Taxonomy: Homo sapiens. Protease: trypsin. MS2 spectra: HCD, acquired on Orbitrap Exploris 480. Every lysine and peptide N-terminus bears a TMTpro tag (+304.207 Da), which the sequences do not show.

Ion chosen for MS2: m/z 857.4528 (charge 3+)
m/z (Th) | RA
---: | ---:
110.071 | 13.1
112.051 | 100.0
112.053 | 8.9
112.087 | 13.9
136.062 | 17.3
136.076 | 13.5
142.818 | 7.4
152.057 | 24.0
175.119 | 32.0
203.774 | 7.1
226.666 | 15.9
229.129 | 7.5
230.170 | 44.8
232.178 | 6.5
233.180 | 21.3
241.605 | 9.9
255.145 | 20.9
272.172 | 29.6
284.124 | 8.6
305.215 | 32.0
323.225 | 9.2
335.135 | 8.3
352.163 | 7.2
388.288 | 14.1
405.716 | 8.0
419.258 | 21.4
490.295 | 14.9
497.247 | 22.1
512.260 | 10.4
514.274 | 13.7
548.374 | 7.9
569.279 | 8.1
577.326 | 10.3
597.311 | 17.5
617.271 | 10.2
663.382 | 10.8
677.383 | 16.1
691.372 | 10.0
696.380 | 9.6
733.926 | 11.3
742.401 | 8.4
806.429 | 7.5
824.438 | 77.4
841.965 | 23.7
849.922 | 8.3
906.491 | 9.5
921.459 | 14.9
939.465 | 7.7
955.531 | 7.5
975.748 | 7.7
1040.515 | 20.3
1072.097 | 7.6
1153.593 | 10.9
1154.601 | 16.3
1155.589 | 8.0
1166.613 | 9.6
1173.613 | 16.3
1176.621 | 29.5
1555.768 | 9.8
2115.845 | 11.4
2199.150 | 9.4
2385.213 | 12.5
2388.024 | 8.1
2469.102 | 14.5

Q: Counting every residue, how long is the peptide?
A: Number of residues: 17.

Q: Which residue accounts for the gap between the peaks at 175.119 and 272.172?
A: Peak-to-peak difference 97.053; matches proline (P), residue mass 97.053.

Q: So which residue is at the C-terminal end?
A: Residue: arginine (R).

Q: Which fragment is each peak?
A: 175.119 -> y1 +R, 272.172 -> y2 +P, 514.274 -> y4 +QN, 419.258 -> b1 +N, 490.295 -> b2 +A, 577.326 -> b3 +S, 691.372 -> b4 +N, 921.459 -> b6 +TE, 677.383 -> b7^2 +K, 733.926 -> b8^2 +L, 841.965 -> b10^2 +TD, 955.531 -> b12^2 +QV, 255.145 -> y2-NH3, 497.247 -> y4-NH3, 597.311 -> y5-CH4SO, 696.380 -> y6-CH4SO, 824.438 -> y7-CH4SO, 939.465 -> y8-CH4SO, 1040.515 -> y9-CH4SO, 1153.593 -> y10-CH4SO, 112.087 -> R-NH3 immonium, 305.215 -> tag ion

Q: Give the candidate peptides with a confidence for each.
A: NASNTEKLTDQVM(ox)QNPR
Confidence: almost certain, 99%

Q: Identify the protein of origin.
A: Nucleosome assembly protein 1-like 4 (NAP1L4, Q99733), residues 20 to 36.